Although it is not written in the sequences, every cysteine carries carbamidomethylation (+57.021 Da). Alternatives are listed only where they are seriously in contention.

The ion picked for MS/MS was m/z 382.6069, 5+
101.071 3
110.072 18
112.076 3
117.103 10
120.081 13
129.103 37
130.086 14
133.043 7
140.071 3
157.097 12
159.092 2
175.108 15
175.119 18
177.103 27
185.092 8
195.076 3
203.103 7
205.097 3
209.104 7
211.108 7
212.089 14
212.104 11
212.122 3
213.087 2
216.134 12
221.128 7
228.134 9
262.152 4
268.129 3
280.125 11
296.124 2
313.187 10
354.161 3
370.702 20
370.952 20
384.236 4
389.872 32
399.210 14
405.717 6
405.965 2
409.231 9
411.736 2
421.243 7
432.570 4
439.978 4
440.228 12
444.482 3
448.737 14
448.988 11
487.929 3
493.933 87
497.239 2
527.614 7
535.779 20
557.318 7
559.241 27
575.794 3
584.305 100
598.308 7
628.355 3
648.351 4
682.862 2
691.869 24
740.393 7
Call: VQTTPSKPGGDRYIPHR - 99%
Mods: none
Molecular formula: C83H133N27O25
Bonds covered: 10 of 16
Protein: Cell division cycle protein 20 homolog (CDC20, Q12834)
Precursor neutral mass: 1907.998 Da
Order not fixed by the main ion series: V1-Q2, G9-D11, R12-I14, P15-H16
Marked peaks: 101.071 [Imm-Q]; 110.072 [Imm-H]; 157.097 [PS-CO internal]; 175.108 [TT-CO internal]; 175.119 [y1]; 185.092 [PS internal]; 203.103 [TT internal]; 211.108 [b2-NH3]; 212.104 [PGG internal]; 216.134 [SK internal]; 228.134 [b2]; 313.187 [PSK internal]; 389.872 [y10³⁺]; 409.231 [y3]; 421.243 [y6²⁺]; 432.570 [y11³⁺]; 440.228 [b9-NH3²⁺]; 493.933 [y13³⁺]; 527.614 [y14³⁺]; 535.779 [y9²⁺]; 575.794 [y10-NH3²⁺]; 584.305 [y10²⁺]; 648.351 [y11²⁺]; 682.862 [y12-H2O²⁺]; 691.869 [y12²⁺]; 740.393 [y13²⁺]

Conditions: This one is from Homo sapiens. The peptides come from proteins digested with trypsin. MS2 fragmentation method: HCD.